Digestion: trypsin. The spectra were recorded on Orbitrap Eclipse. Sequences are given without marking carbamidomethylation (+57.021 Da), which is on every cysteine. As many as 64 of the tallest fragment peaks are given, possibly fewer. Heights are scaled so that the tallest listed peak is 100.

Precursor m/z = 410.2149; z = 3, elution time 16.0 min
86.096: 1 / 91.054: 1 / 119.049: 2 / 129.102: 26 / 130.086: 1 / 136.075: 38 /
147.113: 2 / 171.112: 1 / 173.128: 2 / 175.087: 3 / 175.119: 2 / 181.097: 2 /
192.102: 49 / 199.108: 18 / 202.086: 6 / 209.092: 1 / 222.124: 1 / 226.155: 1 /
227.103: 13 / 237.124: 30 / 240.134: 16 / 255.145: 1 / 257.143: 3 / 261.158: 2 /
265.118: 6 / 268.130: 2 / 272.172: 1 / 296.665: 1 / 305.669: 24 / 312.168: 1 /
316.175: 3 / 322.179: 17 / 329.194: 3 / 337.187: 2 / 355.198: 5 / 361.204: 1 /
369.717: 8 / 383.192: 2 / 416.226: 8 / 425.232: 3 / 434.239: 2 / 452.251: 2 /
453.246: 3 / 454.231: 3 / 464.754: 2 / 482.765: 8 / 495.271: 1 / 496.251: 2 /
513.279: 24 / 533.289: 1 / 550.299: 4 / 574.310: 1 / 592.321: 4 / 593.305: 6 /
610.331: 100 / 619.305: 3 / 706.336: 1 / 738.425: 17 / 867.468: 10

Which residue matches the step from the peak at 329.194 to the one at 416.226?
The spacing of 87.032 matches serine (S), whose residue mass is 87.032.

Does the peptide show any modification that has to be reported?
Modifications to report: none.

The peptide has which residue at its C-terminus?
It is arginine (R).

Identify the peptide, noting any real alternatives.
YTPEKPPSGPR
Probability correct: 99%
Alternative assignments: n/a

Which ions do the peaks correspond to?
136.075 imm Y
171.112 int TP-CO
175.119 y1
181.097 int TP-H2O
199.108 int TP
209.092 int PE-H2O
226.155 int KP
227.103 int PE
237.124 a2
255.145 y2-NH3
257.143 y5^2+
265.118 b2
272.172 y2
296.665 y6-H2O^2+
305.669 y6^2+
312.168 y3-NH3
322.179 y9^3+
329.194 y3
337.187 int PEK-H2O
355.198 int PEK
361.204 y7-NH3^2+
369.717 y7^2+
416.226 y4
425.232 y8-H2O^2+
434.239 y8^2+
452.251 int PEKP
482.765 y9^2+
495.271 y5-H2O
496.251 y5-NH3
513.279 y5
533.289 y10^2+
592.321 y6-H2O
593.305 y6-NH3
610.331 y6
619.305 b5
738.425 y7
867.468 y8